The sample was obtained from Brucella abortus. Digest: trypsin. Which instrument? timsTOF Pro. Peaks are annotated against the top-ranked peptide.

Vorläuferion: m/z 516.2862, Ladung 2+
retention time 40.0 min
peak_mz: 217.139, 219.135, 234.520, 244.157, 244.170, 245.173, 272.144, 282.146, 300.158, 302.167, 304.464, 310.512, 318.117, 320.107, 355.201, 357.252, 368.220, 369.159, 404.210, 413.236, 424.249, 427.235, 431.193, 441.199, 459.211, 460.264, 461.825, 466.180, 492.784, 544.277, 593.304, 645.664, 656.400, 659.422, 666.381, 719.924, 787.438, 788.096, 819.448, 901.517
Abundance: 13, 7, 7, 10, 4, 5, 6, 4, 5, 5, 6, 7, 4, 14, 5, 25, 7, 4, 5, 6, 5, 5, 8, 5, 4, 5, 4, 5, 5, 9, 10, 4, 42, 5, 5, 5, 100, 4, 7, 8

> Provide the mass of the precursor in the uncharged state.
From (m/z − 1.00728) × 2 we get 1030.558 Da.

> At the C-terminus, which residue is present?
K = lysine.

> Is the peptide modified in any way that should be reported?
No, nothing to report.

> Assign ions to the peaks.
| m/z | ion |
|---|---|
| 217.139 | a2 |
| 244.170 | y2 |
| 282.146 | internal GEL-H2O |
| 300.158 | internal GEL |
| 357.252 | y3 |
| 413.236 | internal GELL |
| 431.193 | internal IMGE |
| 656.400 | y6 |
| 787.438 | y7 |

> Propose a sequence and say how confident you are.
MIMGELLPK, 98%